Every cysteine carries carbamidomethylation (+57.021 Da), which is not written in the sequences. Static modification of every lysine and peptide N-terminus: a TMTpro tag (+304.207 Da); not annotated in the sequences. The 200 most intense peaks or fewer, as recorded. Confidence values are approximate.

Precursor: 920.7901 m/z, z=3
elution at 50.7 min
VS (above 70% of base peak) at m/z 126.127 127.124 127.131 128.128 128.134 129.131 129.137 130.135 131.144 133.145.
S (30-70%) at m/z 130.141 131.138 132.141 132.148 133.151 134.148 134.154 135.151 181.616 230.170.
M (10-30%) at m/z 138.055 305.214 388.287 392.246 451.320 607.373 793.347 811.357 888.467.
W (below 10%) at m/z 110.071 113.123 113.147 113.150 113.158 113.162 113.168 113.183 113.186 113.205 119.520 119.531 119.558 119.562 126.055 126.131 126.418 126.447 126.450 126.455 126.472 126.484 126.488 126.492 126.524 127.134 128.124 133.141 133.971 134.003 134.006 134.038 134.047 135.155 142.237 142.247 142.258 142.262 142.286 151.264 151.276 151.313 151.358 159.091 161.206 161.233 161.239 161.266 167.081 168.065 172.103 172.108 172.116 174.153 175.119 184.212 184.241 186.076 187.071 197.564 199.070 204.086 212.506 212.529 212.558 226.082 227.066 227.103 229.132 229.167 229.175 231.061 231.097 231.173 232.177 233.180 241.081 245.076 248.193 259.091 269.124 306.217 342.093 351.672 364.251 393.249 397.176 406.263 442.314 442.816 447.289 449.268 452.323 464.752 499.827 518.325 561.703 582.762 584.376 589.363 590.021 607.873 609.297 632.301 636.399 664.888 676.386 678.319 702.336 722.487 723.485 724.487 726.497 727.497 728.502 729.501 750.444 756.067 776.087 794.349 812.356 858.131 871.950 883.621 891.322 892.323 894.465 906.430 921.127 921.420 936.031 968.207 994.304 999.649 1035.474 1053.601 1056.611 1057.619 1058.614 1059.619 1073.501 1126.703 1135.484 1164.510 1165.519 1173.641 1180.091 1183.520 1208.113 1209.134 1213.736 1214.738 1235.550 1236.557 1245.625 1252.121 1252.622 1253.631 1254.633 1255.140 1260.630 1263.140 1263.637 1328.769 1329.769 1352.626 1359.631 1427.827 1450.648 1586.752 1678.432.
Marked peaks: y1 +K = 451.320 | y2 +K = 883.621 | y2²⁺ = 442.314 | y3²⁺ +D = 499.827 | y5 +GA = 1126.703 | y6 +S = 1213.736 | y6²⁺ = 607.373 | y7 +D = 1328.769 | y7²⁺ = 664.888 | y8 +V = 1427.827 | b1 +S = 392.246 | b2 +G = 449.268 | b3 +C = 609.297 | b5 +S[+79.9663]D = 891.322 | b4-H3PO4 = 678.319 | b5-H3PO4 = 793.347 | b6-H3PO4 = 906.430 | b7-H3PO4 = 1035.474 | b8-H3PO4 = 1164.510 | b9-H3PO4 = 1235.550 | a1 = 364.251 | cleaved tag = 305.214 | tag reporter = 126.127 | tag reporter = 126.131 | tag reporter = 127.124 | tag reporter = 127.131 | tag reporter = 127.134 | tag reporter = 128.124 | tag reporter = 128.128 | tag reporter = 128.134 | tag reporter = 129.131 | tag reporter = 129.137 | tag reporter = 130.135 | tag reporter = 130.141 | tag reporter = 131.138 | tag reporter = 131.144 | tag reporter = 132.141 | tag reporter = 132.148 | tag reporter = 133.141 | tag reporter = 133.145 | tag reporter = 133.151 | tag reporter = 134.148 | tag reporter = 134.154 | tag reporter = 135.151 | tag reporter = 135.155 | cleaved tag M+1 = 306.217 | b1 M+1 = 393.249 | y2²⁺ M+1 = 442.816 | y1 M+1 = 452.323 | y6²⁺ M+1 = 607.873 | b5-H3PO4 M+1 = 794.349 | b5 M+1 = 892.323 | b8-H3PO4 M+1 = 1165.519 | y6 M+1 = 1214.738 | b9-H3PO4 M+1 = 1236.557 | y7 M+1 = 1329.769
Peptide candidates: {"SGCS[+79.9663]DLEEAVDSGADKK": "99%"}
Calculated mass: 2759.3506 Da | Precursor error: -0.8 ppm | Explained intensity: 68% | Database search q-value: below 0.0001 | From protein: Golgi-specific brefeldin A-resistance guanine nucleotide exchange factor 1 (GBF1, Q92538) | Organism: Homo sapiens | Precursor neutral mass: 2759.348 Da

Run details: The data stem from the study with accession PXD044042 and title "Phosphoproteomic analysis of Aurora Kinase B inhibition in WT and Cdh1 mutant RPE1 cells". The sample originates from Homo sapiens. Urea lysis, reduction/alkylation, LysC/trypsin digestion, TMT16 labelling, pooling, Fe-NTA phosphopeptide enrichment, StageTip desalting; hrMS2 on Orbitrap Eclipse (flow-through fractionated by basic reverse phase for RTS-SPS-MS3). Sample details: strain: RPE1; material: cells; tmt mix: wild type and Cdh1 mutant, barasertib and untreated. The proteins had been digested by trypsin. The peptide ions were fragmented by HCD; the mass spectrometer was Orbitrap Eclipse.